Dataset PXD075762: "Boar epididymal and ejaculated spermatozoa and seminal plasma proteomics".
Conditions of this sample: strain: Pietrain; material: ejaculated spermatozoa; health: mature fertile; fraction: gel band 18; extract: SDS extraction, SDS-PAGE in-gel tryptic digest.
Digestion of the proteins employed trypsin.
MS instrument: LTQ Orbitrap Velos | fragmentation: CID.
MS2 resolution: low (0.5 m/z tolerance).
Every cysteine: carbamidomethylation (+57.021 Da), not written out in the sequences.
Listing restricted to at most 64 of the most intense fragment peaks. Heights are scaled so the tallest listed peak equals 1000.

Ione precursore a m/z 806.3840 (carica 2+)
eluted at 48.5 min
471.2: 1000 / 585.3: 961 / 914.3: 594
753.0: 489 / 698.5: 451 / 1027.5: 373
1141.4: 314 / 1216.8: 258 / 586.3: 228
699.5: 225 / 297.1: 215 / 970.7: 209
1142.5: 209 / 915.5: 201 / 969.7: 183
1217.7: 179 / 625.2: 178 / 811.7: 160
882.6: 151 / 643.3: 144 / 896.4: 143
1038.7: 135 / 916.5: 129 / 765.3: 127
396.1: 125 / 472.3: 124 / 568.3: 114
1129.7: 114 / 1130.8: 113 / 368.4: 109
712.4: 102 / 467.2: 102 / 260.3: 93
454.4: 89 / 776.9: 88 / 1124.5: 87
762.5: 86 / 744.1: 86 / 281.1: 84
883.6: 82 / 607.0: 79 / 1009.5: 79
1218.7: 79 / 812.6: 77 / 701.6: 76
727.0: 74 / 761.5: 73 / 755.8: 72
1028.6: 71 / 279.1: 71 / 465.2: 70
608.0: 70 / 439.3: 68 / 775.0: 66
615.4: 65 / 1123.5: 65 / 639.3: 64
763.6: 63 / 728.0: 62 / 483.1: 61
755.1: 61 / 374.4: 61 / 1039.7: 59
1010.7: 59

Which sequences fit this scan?
QM[+15.9949]YCSDLLNPNLK
Confidence in the match: good, 90%

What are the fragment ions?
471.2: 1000 [y_4+] / 585.3: 961 [y_5+] / 914.3: 594 [b_7+]
753.0: 489 [?] / 698.5: 451 [y_6+] / 1027.5: 373 [b_8+]
1141.4: 314 [b_9+] / 1216.8: 258 [?] / 586.3: 228 [y_5+ M+1]
699.5: 225 [y_6+ M+1] / 297.1: 215 [?] / 970.7: 209 [?]
1142.5: 209 [b_9+ M+1] / 915.5: 201 [b_7+ M+1] / 969.7: 183 [?]
1217.7: 179 [?] / 625.2: 178 [?] / 811.7: 160 [?]
882.6: 151 [?] / 643.3: 144 [?] / 896.4: 143 [b_7-H2O+]
1038.7: 135 [?] / 916.5: 129 [?] / 765.3: 127 [?]
396.1: 125 [?] / 472.3: 124 [y_4+ M+1] / 568.3: 114 [y_5-NH3+]
1129.7: 114 [?] / 1130.8: 113 [?] / 368.4: 109 [?]
712.4: 102 [?] / 467.2: 102 [?] / 260.3: 93 [y_2+]
454.4: 89 [?] / 776.9: 88 [?] / 1124.5: 87 [b_9-NH3+]
762.5: 86 [?] / 744.1: 86 [?] / 281.1: 84 [?]
883.6: 82 [?] / 607.0: 79 [?] / 1009.5: 79 [b_8-H2O+]
1218.7: 79 [?] / 812.6: 77 [?] / 701.6: 76 [?]
727.0: 74 [?] / 761.5: 73 [?] / 755.8: 72 [?]
1028.6: 71 [b_8+ M+1] / 279.1: 71 [?] / 465.2: 70 [?]
608.0: 70 [?] / 439.3: 68 [b_3+] / 775.0: 66 [?]
615.4: 65 [?] / 1123.5: 65 [b_9-H2O+] / 639.3: 64 [?]
763.6: 63 [?] / 728.0: 62 [?] / 483.1: 61 [?]
755.1: 61 [?] / 374.4: 61 [y_3+] / 1039.7: 59 [?]
1010.7: 59 [b_8-H2O+ M+1]

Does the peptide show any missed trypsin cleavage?
None.